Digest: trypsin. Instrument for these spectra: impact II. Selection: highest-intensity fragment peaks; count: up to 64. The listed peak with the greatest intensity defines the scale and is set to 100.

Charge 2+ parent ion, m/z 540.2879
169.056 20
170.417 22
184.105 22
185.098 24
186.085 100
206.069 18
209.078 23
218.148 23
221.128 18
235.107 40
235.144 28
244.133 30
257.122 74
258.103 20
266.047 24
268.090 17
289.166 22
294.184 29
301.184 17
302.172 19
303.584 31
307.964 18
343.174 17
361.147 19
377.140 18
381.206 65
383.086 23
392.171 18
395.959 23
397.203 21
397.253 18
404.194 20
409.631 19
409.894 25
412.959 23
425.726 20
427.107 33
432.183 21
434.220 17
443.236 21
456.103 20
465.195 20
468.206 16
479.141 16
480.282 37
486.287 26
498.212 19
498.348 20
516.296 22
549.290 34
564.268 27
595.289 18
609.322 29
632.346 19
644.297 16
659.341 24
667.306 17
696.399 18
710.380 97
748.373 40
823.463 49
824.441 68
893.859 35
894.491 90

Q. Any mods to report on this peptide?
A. None.

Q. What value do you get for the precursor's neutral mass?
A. The m/z less the proton mass (1.00728), all multiplied by 2, is 1078.561 Da.

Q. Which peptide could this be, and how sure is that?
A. GQALTEVYAK (confidence 99%)

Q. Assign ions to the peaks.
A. 186.085 b_2; 218.148 y_2; 257.122 b_3; 381.206 y_3; 480.282 y_4; 609.322 y_5; 710.380 y_6; 823.463 y_7; 894.491 y_8

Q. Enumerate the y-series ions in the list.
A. y2, y3, y4, y5, y6, y7 and y8.

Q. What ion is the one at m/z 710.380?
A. m/z 710.380 corresponds to y_6, i.e. the last 6 residues (TEVYAK), charge 1+.